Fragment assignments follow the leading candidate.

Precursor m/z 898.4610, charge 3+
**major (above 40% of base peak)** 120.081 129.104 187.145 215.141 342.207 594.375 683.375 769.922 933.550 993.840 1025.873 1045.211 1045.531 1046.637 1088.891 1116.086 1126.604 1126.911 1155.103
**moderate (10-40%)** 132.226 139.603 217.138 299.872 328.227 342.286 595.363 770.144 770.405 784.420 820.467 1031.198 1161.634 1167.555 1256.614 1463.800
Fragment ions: 683.375: y6, 1256.614: y11, 594.375: b6, 820.467: b8 +PE, 933.550: b9 +L, 1046.637: b10 +I, 129.104: y1-H2O, 120.081: F immonium
Candidate peptides: {"RGPIGIPELIDFEDESLETYGKSK": "90%"}
Calculated mass: 2692.3596 Da; Precursor mass error: +0.6 ppm; Share of listed intensity explained: 24%; Bond coverage: 6 of 23; Protein match: CoB--CoM heterodisulfide reductase iron-sulfur subunit D (DEACI_0461, A0A8S0WE39); Protein positions: 243-266; Protein's organism: Acididesulfobacillus acetoxydans; Neutral mass: 2692.361 Da; Residues the ladder does not order: R1-I6, P7-E8, D11-E13, D14-E18, T19-K24

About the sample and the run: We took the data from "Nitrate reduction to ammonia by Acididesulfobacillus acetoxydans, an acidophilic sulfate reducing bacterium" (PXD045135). The specimen is from Acididesulfobacillus acetoxydans. The sample: strain: DSM 29876; material: cells; medium: anoxic basal medium with glycerol and yeast extract; time: mid-exponential phase; treatment: sulfate as electron acceptor (20 mM sulfate). The proteins had been digested by trypsin. Instrument: Orbitrap Exploris 480; fragmentation: HCD.